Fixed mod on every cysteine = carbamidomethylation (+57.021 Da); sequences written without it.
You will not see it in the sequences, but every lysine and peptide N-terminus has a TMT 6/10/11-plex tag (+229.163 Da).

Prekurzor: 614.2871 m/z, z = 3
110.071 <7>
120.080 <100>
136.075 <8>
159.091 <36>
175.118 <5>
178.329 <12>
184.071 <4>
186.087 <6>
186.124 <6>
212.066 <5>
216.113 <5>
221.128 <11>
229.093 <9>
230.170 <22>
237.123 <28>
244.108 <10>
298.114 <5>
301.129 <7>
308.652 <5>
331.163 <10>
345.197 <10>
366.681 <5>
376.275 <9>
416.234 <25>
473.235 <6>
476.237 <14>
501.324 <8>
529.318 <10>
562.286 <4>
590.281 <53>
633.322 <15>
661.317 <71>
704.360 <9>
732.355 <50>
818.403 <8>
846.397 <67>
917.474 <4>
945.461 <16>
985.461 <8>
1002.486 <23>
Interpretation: DMNAANVGWNNSTFA (99%)
Theoretical neutral mass: 1839.8413 Da | Explained intensity: 80% | Cleavages seen: 9 of 14 | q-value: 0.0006 | Taxon: Homo sapiens | Neutral mass: 1839.839 Da | Specificity: one end was not made by the enzyme | Residues the ladder does not order: W9-T13, F14-A15
Peak assignments: 120.08 immonium F | 159.09 immonium W | 186.09 int(NA) | 216.11 int(GW-CO) | 229.09 int(NN) | 230.17 tag ion | 237.12 y2 | 244.11 int(GW) | 301.13 int(WN) | 345.20 b1 | 476.24 b2 | 562.29 a3 | 590.28 b3 | 633.32 a4 | 661.32 b4 | 704.36 a5 | 732.36 b5 | 818.40 a6 | 846.40 b6 | 917.47 a7 | 945.46 b7 | 985.46 b8-NH3 | 1002.49 b8

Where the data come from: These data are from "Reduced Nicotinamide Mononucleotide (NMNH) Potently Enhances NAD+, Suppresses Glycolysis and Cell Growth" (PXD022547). The sample material stems from Homo sapiens. Proteins extracted in 8 M urea, reduced, alkylated, trypsin digested 14 h, TMT sixplex labelled, pooled, desalted, HPLC fractionated; nano-LC-MS/MS on Orbitrap Fusion Lumos in data-dependent acquisition. The digest was prepared with trypsin. Instrument: Orbitrap Fusion Lumos (fragmentation by HCD).